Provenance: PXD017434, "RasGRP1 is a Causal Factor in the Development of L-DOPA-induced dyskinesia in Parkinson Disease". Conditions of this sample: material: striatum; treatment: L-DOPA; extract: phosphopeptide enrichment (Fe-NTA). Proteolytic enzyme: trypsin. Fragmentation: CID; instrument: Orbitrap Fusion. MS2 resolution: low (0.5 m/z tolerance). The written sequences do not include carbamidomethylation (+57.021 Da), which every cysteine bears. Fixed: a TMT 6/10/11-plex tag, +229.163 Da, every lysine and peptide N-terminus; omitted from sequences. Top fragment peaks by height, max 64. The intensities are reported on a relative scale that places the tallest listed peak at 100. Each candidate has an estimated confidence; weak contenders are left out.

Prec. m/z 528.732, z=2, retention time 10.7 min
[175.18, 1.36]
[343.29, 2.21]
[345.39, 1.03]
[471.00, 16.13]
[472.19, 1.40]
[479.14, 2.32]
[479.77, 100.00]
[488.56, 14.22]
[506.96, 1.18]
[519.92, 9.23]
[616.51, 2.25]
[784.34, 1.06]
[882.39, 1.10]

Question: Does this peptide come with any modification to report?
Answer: The answer is yes: phosphorylation on S3.

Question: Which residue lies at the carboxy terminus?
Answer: Residue: arginine (R).

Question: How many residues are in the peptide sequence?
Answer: Peptide length = 7 residues.

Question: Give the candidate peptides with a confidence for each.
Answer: DGS[Phospho]PTDR (prob. 98%)

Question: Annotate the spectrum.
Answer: {"175.18": "y1", "345.39": "b1", "479.77": "p-98(2+)", "488.56": "y4", "519.92": "p-18(2+)", "784.34": "b6-98", "882.39": "b6"}

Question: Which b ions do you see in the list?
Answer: b1 and b6.

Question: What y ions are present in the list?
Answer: y1 and y4.

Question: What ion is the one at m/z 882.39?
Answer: The annotation at m/z 882.39 is b6, which stands for the first 6 residues (DGSPTD), charge 1+.

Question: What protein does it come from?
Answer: RELT-like protein 2 (Rell2, Q8BRJ3), residues 185 to 191.